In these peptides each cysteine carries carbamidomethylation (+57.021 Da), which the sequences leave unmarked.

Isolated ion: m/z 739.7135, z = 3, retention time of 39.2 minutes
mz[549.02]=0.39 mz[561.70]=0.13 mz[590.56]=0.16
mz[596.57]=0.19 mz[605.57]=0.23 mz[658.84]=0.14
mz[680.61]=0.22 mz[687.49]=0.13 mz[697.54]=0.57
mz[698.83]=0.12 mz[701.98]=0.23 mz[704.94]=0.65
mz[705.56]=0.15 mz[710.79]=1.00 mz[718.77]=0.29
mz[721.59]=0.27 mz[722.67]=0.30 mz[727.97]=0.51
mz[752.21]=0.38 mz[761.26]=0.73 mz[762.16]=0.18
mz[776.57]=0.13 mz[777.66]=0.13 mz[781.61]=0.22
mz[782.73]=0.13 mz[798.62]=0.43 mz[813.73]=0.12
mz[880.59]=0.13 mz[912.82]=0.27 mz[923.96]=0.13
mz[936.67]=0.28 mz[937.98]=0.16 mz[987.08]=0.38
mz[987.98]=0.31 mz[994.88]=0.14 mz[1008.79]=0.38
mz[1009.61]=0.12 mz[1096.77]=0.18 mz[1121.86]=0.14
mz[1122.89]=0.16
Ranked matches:
1) LLENNITPIICCGETLQTK, probability 90%
Modified residues: only the fixed ones
Formula: C94H161N25O32S2
Theoretical neutral mass: 2216.1181 Da
Share of listed intensity explained: 55%
Backbone bonds with an ion: 7 of 18
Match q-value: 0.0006
Source protein: Triosephosphate isomerase (tpiA, Q6MSF2)
Order not fixed by the main ion series: L1-I6, P8-I9, G13-E14, T15-K19
Assigned peaks: y12++ 710.79; y13++ 761.26; b6 697.54; b7 798.62; y9++ 549.02; b9 1008.79; y8 936.67; b12++ 721.59; b16-H2O++ 912.82; y10++ 605.57; b7-NH3 781.61; y10-H2O++ 596.57; y9 1096.77; y5 590.56; b10 1121.86; b10++ 561.70; b7-NH3 iso1 782.73; y7 776.57; b9 iso1 1009.61

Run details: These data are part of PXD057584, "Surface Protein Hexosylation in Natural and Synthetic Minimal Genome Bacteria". Organisms in this study: Mycoplasmoides genitalium G37 and Mycoplasma mycoides subsp. capri str. GM12. Recorded for this sample: strain: JCVI-Syn3A; material: membrane-enriched cell fraction; genotype: synthetic minimal genome; medium: SP4 medium with 3 mg/mL maltose; time: stationary phase; extract: trypsin/Lys-C digest, C18 cleanup. Proteins were cut into peptides with trypsin. Run on LTQ Orbitrap Velos Pro. Fragment masses are of low resolution, good to about 0.5 m/z.